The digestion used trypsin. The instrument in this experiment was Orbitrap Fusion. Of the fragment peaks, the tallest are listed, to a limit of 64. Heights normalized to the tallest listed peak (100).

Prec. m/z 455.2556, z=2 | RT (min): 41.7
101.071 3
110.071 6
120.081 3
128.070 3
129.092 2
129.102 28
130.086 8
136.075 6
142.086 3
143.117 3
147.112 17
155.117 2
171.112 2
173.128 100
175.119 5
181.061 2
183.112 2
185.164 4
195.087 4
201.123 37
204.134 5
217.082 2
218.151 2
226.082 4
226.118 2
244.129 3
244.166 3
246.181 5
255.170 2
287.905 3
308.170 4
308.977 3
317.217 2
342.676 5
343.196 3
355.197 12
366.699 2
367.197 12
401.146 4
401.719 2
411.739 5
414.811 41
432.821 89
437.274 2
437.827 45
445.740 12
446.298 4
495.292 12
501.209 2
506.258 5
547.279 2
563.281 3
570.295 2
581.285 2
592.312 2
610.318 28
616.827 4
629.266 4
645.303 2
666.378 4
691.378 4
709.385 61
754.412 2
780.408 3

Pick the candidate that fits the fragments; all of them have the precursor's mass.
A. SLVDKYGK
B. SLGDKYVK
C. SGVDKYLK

Best fit: A

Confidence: high
Peak identities: y1-H2O = 129.102, y1-NH3 = 130.086, imm. Y = 136.075, y1 = 147.112, a2 = 173.128, b2-H2O = 183.112, b2 = 201.123, y2 = 204.134, int(DK) = 244.129, int(VDK) = 343.196, y6 2+ = 355.197, y3 = 367.197, y7 2+ = 411.739, y4 = 495.292, int(VDKY) = 506.258, y5-H2O = 592.312, y5 = 610.318, y6-H2O = 691.378, y6 = 709.385